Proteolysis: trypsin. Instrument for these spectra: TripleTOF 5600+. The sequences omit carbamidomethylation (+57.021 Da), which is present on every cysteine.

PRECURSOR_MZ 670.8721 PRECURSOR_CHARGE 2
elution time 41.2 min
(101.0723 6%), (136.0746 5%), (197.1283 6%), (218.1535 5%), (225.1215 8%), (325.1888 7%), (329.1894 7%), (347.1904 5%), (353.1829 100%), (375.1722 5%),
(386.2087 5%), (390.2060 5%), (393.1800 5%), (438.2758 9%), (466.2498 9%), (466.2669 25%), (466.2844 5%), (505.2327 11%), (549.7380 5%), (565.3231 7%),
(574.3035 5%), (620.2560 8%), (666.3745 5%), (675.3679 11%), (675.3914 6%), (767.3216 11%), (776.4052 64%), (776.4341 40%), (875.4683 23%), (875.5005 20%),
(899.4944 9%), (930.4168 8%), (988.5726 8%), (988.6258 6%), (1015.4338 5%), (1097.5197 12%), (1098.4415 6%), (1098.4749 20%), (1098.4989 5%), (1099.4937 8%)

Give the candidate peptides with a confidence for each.
- [-17.0265]-QLQLVTTNIEAK 99%

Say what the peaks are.
a2 (197.1283), y2 (218.1535), b2 (225.1215), a3 (325.1888), y3 (347.1904), b3 (353.1829), b4 (466.2669), b5 (565.3231), b6 (666.3745), y6 (675.3679), y7 (776.4052), y8 (875.4683), y9 (988.5726)

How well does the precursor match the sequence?
Calculated m/z: 670.8746; error: -3.8 ppm.

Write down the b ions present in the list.
b2, b3, b4, b5 and b6.

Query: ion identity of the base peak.
m/z 353.1829 is labelled b3, which refers to the first 3 residues (QLQ), charge 1+.

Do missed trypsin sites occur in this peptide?
No site was missed.